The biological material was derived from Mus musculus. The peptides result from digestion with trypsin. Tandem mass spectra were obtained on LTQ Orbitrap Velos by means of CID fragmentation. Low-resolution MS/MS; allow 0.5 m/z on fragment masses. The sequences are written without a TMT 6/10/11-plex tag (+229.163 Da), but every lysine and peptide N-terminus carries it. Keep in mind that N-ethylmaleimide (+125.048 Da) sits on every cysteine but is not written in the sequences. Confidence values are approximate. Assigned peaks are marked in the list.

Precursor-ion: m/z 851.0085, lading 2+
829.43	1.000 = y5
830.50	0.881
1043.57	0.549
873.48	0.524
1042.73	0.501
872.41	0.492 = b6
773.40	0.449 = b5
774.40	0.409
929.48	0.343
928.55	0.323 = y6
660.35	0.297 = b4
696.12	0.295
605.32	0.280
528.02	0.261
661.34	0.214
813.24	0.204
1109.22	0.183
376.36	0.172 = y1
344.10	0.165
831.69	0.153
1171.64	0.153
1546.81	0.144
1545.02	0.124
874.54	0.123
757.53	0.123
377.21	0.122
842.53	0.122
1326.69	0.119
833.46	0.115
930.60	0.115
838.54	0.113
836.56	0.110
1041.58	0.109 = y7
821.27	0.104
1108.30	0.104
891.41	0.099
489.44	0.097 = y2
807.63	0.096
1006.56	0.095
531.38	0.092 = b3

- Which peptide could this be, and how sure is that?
  GMLEIVPENIK, probability 99%